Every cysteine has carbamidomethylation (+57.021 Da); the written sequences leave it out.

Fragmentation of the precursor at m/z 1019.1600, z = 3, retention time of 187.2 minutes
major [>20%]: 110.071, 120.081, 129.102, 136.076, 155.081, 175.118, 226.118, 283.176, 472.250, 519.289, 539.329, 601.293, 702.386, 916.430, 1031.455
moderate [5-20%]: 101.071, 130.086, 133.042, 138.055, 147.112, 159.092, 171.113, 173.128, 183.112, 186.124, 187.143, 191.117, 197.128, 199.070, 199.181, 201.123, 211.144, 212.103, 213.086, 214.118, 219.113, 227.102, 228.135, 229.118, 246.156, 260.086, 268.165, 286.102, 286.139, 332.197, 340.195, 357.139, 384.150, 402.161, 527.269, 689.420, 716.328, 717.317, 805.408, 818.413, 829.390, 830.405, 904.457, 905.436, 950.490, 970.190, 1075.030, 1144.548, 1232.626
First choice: KYPNKYESVIATLCEN(+0.98)LDSLDEPEAR [tentative]; else KYPN(+0.98)KYESVIATLCENLDSLDEPEAR [speculative]; else KYPNKYESVIATLCENLDSLDEPEAR as its M+1 isotope [speculative]
Source protein: AP-1 complex subunit beta-1 (AP1B1, Q10567)
Ions assigned (best match):
y1	175.118
y2	246.156
y4	472.250
y5	601.293
y6	716.328
y7	829.390
y8	916.430
y9	1031.455
y10	1144.548
b7-H2O	905.436
int. PNK	340.195
imm C(cam)	133.042
imm Y	136.076

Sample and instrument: Sample species: Homo sapiens. Recorded for this sample: material: primary fibroblasts; treatment: interleukin 1-beta; extract: cytoplasmic fraction; method: Q Exactive, data-dependent, label-free. Cleaved with trypsin. These are HCD spectra.